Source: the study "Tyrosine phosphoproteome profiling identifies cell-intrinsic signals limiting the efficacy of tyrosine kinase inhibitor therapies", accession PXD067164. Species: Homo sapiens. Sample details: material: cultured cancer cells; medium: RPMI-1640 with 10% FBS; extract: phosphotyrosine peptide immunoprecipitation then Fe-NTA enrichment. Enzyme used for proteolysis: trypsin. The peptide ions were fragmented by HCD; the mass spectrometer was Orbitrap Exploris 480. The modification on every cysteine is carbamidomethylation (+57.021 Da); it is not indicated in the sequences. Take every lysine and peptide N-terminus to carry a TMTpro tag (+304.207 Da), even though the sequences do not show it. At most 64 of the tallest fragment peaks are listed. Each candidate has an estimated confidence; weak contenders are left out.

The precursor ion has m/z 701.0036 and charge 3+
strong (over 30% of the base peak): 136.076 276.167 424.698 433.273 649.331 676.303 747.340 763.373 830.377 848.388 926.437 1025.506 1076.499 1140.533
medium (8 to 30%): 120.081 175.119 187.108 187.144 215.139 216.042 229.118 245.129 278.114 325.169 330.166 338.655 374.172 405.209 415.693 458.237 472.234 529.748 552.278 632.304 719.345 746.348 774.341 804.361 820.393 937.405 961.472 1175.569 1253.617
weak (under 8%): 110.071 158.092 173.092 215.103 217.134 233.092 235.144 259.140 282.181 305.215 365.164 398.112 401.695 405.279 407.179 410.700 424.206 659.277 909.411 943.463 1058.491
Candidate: QY(+79.97)ATLDVYNPFETR, probability 0.99
Calculated monoisotopic mass: 2099.9890 Da
Precursor mass error: -0.0 ppm
Bonds covered: 13 of 13
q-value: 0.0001
Source protein: Secretory carrier-associated membrane protein 3 (SCAMP3, O14828)
Location: 34-47
Order taken from the database: none
Annotation:
- immonium F, 120.081
- immonium Y, 136.076
- y_1-NH3, 158.092
- internal-AT, 173.092
- y_1, 175.119
- internal-DV-CO, 187.108
- internal-TL-CO, 187.144
- internal-DV, 215.103
- internal-TL, 215.139
- immonium Y(ph), 216.042
- internal-PF-CO, 217.134
- internal-LD, 229.118
- internal-PF, 245.129
- y_2-NH3, 259.140
- y_2, 276.167
- internal-YN, 278.114
- cleaved tag, 305.215
- y_5++, 325.169
- internal-TLD, 330.166
- internal-PFE, 374.172
- y_3, 405.209
- a_1, 405.279
- b_1, 433.273
- y_4, 552.278
- y_5-NH3, 632.304
- y_5, 649.331
- b_2-NH3, 659.277
- b_2, 676.303
- a_3, 719.345
- y_6-NH3, 746.348
- b_3, 747.340
- y_6, 763.373
- a_4, 820.393
- b_4-H2O, 830.377
- b_4, 848.388
- y_7-NH3, 909.411
- y_7, 926.437
- b_5-H2O, 943.463
- b_5, 961.472
- y_8, 1025.506
- b_6-H2O, 1058.491
- b_6, 1076.499
- y_9, 1140.533
- b_7, 1175.569
- y_10, 1253.617